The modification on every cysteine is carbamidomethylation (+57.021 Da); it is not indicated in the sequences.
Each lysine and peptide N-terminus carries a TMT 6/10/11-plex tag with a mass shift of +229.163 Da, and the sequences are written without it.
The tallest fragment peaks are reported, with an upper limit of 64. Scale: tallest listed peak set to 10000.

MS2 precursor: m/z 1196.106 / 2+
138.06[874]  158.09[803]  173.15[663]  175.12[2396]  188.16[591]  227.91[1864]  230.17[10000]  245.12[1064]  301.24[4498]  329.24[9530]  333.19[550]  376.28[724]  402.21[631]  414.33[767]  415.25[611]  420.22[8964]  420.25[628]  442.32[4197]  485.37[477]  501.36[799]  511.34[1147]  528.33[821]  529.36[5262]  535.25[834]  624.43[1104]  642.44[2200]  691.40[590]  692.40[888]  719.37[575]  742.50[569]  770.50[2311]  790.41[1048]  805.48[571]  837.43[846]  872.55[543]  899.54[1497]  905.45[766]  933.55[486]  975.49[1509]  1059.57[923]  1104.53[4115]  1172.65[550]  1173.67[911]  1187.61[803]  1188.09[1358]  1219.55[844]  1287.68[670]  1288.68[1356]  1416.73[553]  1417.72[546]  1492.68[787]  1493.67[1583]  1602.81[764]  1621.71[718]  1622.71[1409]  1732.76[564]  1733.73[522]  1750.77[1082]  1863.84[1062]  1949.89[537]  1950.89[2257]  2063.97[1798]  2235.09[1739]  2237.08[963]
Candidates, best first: {"VISLQECLDEANAALDSASR": "99%"}
Chemical formula: C96[13C]4H168N27[15N]O37S
Bond coverage: 16 of 19
From protein: Thyroid receptor-interacting protein 11 (TRIP11, Q15643)
Residues: 1716-1735
Organism: Homo sapiens
Fragment ions: 230.17 whole tag, 329.24 b1, 420.22 y4, 529.36 b3, 301.24 a1, 442.32 b2, 1104.53 y11, 175.12 y1, 770.50 b5, 642.44 b4, 975.49 y10, 899.54 b6, 511.34 b3-H2O, 624.43 b4-H2O, 245.12 y2-NH3, 790.41 y8, 1059.57 b7, 1219.55 y12, 535.25 y5, 158.09 y1-NH3, 501.36 a3, 1492.68 y14, 414.33 a2, 1621.71 y15, 1287.68 b9, 402.21 y4-H2O, 719.37 y7, 742.50 a5, 1416.73 b10, 333.19 y3, 1172.65 b8, 1949.89 y18

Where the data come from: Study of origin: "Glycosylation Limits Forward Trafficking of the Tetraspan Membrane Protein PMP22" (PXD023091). Sample origin: Homo sapiens. The protease used was trypsin. The peptide ions were fragmented by HCD.